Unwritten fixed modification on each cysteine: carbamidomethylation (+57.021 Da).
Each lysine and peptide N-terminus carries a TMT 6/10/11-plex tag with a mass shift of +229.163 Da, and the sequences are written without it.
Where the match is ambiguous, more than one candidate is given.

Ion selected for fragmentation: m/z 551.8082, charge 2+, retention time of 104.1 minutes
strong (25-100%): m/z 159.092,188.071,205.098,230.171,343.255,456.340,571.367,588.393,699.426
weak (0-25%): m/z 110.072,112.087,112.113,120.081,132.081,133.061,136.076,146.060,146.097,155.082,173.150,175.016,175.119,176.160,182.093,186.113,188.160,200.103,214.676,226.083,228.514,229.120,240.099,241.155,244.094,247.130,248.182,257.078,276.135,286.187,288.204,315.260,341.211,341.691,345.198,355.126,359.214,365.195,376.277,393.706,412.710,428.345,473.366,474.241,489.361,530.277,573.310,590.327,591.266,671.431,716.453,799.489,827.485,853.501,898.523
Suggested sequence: IIDQQAW, 0.98
Modified residues: only the fixed ones | Molecular formula: C48[13C]4H80N11[15N]O14 | Backbone bonds with an ion: 6 of 6 | Protein match: Elongation factor 3A (YEF3, P16521) | Location: 377-383 | Measured neutral mass: 1101.602 Da | Termini: one end was not made by the enzyme | Stretches of unproven order: none
Identified fragments: 205.098 y1 +W, 276.135 y2 +A, 343.255 b1 +I, 456.340 b2 +I, 571.367 b3 +D, 699.426 b4 +Q, 827.485 b5 +Q, 898.523 b6 +A, 315.260 a1, 428.345 a2, 671.431 a4, 799.489 a5, 200.103 QA internal, 229.120 ID internal, 244.094 DQ internal, 159.092 immonium W, 230.171 tag ion

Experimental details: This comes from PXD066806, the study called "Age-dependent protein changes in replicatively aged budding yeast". The biological material was derived from Saccharomyces cerevisiae. enzyme=trypsin. Mass spectrometer used: Q Exactive.